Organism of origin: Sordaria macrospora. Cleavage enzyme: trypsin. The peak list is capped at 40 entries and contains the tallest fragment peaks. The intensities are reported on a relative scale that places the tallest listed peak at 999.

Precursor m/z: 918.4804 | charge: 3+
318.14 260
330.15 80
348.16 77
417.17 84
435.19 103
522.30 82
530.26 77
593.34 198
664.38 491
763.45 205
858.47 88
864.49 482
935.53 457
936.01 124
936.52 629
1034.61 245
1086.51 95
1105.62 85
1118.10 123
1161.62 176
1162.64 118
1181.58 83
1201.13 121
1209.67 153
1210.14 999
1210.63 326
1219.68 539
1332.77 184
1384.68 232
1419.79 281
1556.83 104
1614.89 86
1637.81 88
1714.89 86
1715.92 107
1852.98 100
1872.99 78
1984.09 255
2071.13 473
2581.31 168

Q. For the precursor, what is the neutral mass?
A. The value is 2752.419 Da, the product of (m/z − 1.00728) and 3.

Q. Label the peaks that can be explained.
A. {"y4": 522.30, "y5": 593.34, "y6": 664.38, "y7": 763.45, "y8": 864.49, "y9": 935.53, "y10": 1034.61, "y11": 1105.62, "y12": 1162.64, "y13": 1219.68, "y14": 1332.77, "y15": 1419.79, "y16": 1556.83, "y18": 1714.89, "y20++": 936.01, "y21": 1984.09, "y22": 2071.13, "y26": 2581.31, "y20-H2O": 1852.98, "y25-NH3++": 1201.13, "b3-H2O": 318.14, "internal YPS-H2O": 330.15, "internal YPS": 348.16, "internal PSYS": 435.19}

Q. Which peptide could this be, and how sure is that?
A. ATYPSYSIGVTGHSLGGAVATVAAAYLR [almost certain]

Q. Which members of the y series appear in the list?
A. y4, y5, y6, y7, y8, y9, y10, y11, y12, y13, y14, y15, y16, y18, y20, y21, y22 and y26.

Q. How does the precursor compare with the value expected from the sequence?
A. Theoretical m/z 918.4801; mass error +0.3 ppm.

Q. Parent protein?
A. Fungal lipase-type domain-containing protein (SMACR_03086, A0A8S8ZEI7), residues 159 to 186.